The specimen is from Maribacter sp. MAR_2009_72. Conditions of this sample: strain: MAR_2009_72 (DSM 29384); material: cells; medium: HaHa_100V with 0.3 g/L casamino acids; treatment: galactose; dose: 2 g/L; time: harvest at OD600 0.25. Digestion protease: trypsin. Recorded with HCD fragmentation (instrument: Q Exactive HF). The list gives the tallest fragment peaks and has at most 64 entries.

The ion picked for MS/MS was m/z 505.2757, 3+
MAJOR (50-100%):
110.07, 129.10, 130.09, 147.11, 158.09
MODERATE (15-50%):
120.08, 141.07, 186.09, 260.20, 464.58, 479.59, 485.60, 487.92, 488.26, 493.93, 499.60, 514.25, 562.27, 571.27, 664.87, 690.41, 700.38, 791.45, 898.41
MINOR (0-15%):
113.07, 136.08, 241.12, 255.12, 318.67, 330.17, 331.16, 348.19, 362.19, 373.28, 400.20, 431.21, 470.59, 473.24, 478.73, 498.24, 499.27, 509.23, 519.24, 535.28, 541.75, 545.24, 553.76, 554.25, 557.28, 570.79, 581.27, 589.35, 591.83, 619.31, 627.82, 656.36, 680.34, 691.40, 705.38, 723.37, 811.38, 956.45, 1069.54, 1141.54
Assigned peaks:
110.07: immonium H
120.08: immonium F
129.10: y1-H2O
130.09: y1-NH3
147.11: y1
158.09: a2
186.09: b2
260.20: y2
330.17: int(SEL)
362.19: b6++
373.28: y3
431.21: int(TSEL)
498.24: b9-NH3++
499.27: prec-H2O+++
499.60: prec-NH3+++
562.27: b10-H2O++
571.27: b10++
589.35: y5
619.31: b11-NH3++
627.82: b11++
656.36: y11-NH3++
664.87: y11++
690.41: y6
691.40: y12-H2O++
700.38: y12++
723.37: b6
791.45: y7
1141.54: b10
Candidate: NAFRPHTTSELIK (0.99)
PTMs: none | Mass error: +0.3 ppm | Observed mass: 1512.805 Da